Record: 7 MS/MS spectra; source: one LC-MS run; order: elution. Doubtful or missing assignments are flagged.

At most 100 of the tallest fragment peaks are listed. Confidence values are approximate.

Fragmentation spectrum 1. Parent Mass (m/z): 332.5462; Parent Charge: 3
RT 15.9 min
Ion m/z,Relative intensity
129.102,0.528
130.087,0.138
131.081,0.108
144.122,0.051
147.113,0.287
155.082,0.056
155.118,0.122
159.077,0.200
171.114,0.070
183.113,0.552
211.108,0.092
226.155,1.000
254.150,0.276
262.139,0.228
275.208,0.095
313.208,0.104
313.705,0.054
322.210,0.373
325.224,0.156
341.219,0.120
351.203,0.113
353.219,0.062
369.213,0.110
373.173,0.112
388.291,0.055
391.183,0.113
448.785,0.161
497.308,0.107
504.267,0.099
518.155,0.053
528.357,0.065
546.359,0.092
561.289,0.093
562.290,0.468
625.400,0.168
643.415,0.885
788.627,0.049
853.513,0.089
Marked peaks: 129.102 is y1-H2O | 130.087 is y1-NH3 | 131.081 is int(GT-CO) | 147.113 is y1 | 155.082 is int(AT(-h2o)) | 155.118 is int(T(-h2o)V-CO) | 159.077 is int(GT) | 171.114 is b2 | 183.113 is int(T(-h2o)V) | 226.155 is a3 | 254.150 is b3 | 275.208 is y2 | 313.208 is y6-H2O++ | 322.210 is y6++ | 325.224 is a4 | 351.203 is int(AT(-h2o)VP) | 353.219 is b4 | 369.213 is int(PGTL) | 388.291 is y3 | 448.785 is y9++ | 497.308 is int(PGTLK) | 528.357 is y5-H2O | 546.359 is y5 | 625.400 is y6-H2O | 643.415 is y6
Possible sequences:
#1 VAT(-h2o)VPGTLKK - good
Calculated mass: 994.6175 Da
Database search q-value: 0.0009
Neutral mass: 994.617 Da
Order not fixed by the main ion series: G6-T7

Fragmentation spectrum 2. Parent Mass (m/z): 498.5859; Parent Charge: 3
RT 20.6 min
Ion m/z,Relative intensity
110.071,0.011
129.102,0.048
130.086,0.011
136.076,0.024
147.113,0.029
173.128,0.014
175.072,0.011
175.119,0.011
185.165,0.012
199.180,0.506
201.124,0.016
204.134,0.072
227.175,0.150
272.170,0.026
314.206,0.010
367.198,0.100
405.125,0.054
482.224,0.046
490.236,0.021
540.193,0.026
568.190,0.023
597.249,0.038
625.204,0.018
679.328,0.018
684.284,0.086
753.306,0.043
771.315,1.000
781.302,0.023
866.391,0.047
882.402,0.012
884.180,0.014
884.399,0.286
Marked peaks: no ion series assigned
Possible sequences: no confident match
Neutral mass: 1492.736 Da

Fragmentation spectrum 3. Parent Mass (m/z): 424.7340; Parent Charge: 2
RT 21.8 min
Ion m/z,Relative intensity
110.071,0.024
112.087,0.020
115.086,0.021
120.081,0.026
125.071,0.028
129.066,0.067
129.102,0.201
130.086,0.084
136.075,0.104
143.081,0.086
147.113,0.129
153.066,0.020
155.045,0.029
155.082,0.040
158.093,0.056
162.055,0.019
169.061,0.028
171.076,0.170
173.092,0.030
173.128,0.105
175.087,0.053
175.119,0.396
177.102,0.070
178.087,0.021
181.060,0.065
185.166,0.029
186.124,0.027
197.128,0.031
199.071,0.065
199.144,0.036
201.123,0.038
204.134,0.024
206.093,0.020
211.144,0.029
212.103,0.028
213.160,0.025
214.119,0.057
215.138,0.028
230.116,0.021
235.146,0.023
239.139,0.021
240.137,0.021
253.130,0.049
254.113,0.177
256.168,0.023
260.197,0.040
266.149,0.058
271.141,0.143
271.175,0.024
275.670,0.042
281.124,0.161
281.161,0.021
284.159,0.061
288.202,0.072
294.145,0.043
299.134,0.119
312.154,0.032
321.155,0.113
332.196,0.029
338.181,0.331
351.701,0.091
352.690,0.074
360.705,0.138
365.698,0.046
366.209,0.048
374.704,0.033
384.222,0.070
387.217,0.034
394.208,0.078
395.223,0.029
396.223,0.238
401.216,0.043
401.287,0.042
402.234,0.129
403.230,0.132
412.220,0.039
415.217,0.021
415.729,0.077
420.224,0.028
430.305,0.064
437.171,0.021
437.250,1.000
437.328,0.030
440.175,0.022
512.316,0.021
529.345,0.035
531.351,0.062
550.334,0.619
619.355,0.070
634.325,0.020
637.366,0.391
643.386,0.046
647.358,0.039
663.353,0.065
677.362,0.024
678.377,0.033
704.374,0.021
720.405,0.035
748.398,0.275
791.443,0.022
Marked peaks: 112.087 is immonium R-NH3 | 129.066 is b2 | 136.075 is immonium Y | 143.081 is int(T(-h2o)S-CO) | 153.066 is int(T(-h2o)S-H2O) | 155.082 is int(AT(-h2o)) | 158.093 is y1-NH3 | 171.076 is int(T(-h2o)S) | 173.128 is int(SI-CO) | 175.119 is y1 | 185.166 is int(IV-CO) | 201.123 is int(SI) | 212.103 is b3 | 213.160 is int(IV) | 266.149 is int(T(-h2o)SI-H2O) | 271.141 is a4 | 275.670 is y4++ | 281.124 is b4-H2O | 284.159 is int(T(-h2o)SI) | 299.134 is b4 | 321.155 is y2-NH3 | 338.181 is y2 | 351.701 is y6-H2O++ | 360.705 is y6++ | 384.222 is a5 | 387.217 is y7-H2O++ | 394.208 is b5-H2O | 396.223 is y7++ | 412.220 is b5 | 415.729 is parent-H2O++ | 420.224 is y3-NH3 | 437.250 is y3 | 550.334 is y4 | 619.355 is y5-H2O | 637.366 is y5 | 720.405 is y6 | 791.443 is y7
Possible sequences:
#1 GAT(-h2o)SIVYR - good
#2 GATS(-h2o)IVYR - speculative
Calculated mass: 847.4552 Da
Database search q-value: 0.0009
Neutral mass: 847.453 Da
Order not fixed by the main ion series: none

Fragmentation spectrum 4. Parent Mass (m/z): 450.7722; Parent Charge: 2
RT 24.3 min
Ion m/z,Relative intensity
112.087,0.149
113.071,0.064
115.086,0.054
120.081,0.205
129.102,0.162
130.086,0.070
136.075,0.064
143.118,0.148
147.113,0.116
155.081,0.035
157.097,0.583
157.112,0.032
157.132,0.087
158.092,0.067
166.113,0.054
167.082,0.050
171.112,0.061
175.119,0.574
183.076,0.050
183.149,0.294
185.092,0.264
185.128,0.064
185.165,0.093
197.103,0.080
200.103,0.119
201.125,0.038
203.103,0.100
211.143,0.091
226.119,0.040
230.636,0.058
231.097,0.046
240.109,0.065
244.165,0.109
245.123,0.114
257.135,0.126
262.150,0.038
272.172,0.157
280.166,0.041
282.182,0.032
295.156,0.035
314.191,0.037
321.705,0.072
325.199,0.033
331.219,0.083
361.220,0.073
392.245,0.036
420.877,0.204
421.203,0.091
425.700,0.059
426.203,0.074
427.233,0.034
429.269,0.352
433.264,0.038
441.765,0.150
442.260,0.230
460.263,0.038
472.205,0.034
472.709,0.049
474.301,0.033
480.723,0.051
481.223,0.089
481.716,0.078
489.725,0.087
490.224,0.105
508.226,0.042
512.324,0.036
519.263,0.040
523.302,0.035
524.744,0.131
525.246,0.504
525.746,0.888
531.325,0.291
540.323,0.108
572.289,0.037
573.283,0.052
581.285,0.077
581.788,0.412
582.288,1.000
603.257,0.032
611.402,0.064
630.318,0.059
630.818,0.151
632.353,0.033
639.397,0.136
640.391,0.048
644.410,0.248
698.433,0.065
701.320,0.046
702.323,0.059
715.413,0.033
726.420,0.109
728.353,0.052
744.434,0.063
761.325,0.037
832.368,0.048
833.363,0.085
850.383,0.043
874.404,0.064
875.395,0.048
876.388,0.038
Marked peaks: 112.087 is immonium R-NH3 | 158.092 is y1-NH3 | 175.119 is y1 | 240.109 is b2-NH3 | 245.123 is y2-NH3 | 257.135 is b2 | 262.150 is y2 | 314.191 is y6-NH3++ | 361.220 is y3 | 392.245 is y7-NH3++ | 427.233 is b4 | 441.765 is parent-H2O++ | 442.260 is parent-NH3++ | 474.301 is y4 | 523.302 is b5-NH3 | 531.325 is y5 | 540.323 is b5 | 611.402 is a6 | 639.397 is b6 | 644.410 is y6 | 698.433 is a7 | 726.420 is b7
Possible sequences:
#1 (carb)-GRIGIVSR - fair
Neutral mass: 899.530 Da

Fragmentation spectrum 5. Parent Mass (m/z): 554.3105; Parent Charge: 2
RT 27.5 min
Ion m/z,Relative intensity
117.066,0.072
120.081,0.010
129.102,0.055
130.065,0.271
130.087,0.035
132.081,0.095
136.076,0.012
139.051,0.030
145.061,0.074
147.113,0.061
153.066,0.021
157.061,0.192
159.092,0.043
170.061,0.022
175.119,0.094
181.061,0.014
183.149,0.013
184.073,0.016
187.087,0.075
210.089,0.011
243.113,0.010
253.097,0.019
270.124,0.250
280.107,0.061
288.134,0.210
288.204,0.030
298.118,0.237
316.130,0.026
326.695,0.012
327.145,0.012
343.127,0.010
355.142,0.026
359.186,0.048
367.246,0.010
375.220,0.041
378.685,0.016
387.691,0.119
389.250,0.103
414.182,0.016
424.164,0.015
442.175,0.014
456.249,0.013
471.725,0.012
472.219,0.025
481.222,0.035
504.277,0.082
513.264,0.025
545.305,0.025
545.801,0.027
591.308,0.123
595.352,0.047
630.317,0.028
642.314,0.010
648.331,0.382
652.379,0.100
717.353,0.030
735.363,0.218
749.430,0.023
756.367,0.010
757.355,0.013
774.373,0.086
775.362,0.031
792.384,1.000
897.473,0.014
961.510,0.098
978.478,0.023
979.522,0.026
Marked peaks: 129.102 is y1-H2O | 130.087 is y1-NH3 | 147.113 is y1 | 183.149 is a2 | 326.695 is b6++ | 359.186 is y3 | 367.246 is b3 | 375.220 is b7++ | 456.249 is y4 | 513.264 is y5 | 545.305 is parent-H2O++ | 545.801 is parent-NH3++ | 595.352 is b5 | 642.314 is y6 | 652.379 is b6 | 749.430 is b7 | 897.473 is y8 | 961.510 is b9
Possible sequences:
#1 PLRVEGPPDK - good
Calculated mass: 1106.6084 Da
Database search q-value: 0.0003
Neutral mass: 1106.606 Da
Cleavage: one end was not made by the enzyme
Order not fixed by the main ion series: P1-L2, P8-D9

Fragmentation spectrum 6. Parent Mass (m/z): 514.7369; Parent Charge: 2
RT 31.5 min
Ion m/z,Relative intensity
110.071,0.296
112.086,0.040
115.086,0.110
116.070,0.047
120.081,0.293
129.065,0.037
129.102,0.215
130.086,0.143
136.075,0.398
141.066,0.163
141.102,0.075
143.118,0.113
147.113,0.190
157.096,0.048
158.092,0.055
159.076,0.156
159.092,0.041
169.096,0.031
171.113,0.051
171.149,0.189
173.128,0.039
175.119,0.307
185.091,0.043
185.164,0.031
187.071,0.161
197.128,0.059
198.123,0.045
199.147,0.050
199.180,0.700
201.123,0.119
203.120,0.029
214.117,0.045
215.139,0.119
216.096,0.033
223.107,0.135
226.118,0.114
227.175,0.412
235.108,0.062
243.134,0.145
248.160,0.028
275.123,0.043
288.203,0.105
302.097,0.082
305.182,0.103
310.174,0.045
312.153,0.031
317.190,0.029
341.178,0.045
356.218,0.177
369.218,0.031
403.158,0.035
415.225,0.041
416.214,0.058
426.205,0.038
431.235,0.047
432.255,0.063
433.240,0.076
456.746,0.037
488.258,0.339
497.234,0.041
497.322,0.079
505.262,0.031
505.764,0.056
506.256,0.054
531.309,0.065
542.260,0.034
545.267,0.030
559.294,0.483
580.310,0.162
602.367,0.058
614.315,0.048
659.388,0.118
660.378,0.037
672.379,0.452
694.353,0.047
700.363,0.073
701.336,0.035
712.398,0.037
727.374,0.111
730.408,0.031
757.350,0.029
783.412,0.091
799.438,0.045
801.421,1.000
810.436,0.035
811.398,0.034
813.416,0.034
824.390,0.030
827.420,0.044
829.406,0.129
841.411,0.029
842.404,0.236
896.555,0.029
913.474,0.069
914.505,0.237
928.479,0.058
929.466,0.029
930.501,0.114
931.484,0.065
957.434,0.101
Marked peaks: 120.081 is immonium F | 129.102 is y1-H2O | 130.086 is y1-NH3 | 147.113 is y1 | 159.076 is a2 | 187.071 is b2 | 248.160 is y2 | 302.097 is b3 | 305.182 is y3 | 415.225 is y4-H2O | 416.214 is y4-NH3 | 433.240 is y4 | 580.310 is y5 | 727.374 is y6 | 824.390 is y7-H2O | 842.404 is y7 | 957.434 is y8
Possible sequences:
#1 ADDFFQGTK - firm
Calculated mass: 1027.4611 Da
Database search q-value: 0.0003
Neutral mass: 1027.459 Da
Cleavage: one end was not made by the enzyme
Order not fixed by the main ion series: none

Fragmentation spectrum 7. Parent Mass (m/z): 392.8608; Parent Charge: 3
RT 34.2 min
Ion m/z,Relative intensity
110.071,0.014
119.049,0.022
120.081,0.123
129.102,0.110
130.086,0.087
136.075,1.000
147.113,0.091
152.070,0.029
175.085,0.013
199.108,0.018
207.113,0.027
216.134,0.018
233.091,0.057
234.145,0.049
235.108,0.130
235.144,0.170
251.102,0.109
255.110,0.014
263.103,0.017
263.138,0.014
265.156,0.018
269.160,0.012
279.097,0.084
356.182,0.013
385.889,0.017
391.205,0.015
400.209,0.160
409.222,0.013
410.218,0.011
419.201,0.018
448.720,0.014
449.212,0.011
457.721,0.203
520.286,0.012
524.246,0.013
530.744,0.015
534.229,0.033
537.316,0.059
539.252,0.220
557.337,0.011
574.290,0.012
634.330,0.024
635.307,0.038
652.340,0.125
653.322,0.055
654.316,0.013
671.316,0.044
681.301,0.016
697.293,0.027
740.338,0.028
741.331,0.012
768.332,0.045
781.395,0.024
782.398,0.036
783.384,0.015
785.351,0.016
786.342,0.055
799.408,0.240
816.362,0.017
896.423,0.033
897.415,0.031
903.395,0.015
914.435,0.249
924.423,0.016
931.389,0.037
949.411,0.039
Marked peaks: 120.081 is immonium F | 129.102 is y1-H2O | 130.086 is y1-NH3 | 136.075 is immonium Y | 147.113 is y1 | 207.113 is int(FS-CO) | 216.134 is y2-H2O | 234.145 is y2 | 235.108 is int(FS) | 235.144 is a2 | 251.102 is int(YD-CO) | 263.103 is int(DF) | 263.138 is b2 | 269.160 is y4++ | 279.097 is int(YD) | 391.205 is y6-H2O++ | 400.209 is y6++ | 419.201 is int(FDR) | 448.720 is y7-H2O++ | 449.212 is y7-NH3++ | 457.721 is y7++ | 520.286 is y4-NH3 | 530.744 is y8-NH3++ | 534.229 is int(DFDR) | 537.316 is y4 | 539.252 is y8++ | 634.330 is y5-H2O | 635.307 is y5-NH3 | 652.340 is y5 | 781.395 is y6-H2O | 799.408 is y6 | 896.423 is y7-H2O | 897.415 is y7-NH3 | 914.435 is y7
Possible sequences:
#1 VYDFDRFSK - firm
Calculated mass: 1175.5611 Da
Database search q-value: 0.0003
Neutral mass: 1175.561 Da
Cleavage: one end was not made by the enzyme
Order not fixed by the main ion series: R6-F7

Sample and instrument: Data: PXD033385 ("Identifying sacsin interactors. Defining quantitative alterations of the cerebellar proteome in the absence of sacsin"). The study's record names Homo sapiens and Mus musculus. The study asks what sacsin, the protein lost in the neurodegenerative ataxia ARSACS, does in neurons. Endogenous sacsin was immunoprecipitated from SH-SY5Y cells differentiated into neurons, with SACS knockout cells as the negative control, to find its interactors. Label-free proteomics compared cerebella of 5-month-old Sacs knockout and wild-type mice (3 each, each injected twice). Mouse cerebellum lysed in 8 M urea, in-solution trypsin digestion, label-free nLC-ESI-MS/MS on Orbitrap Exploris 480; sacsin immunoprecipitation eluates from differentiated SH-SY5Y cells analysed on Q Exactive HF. The sample: strain: C57BL/6; material: cerebellum; genotype: Sacs knockout; extract: whole tissue lysate (8 M urea); method: Orbitrap Exploris 480. Cleavage enzyme: trypsin. For these spectra the fragmentation method was HCD.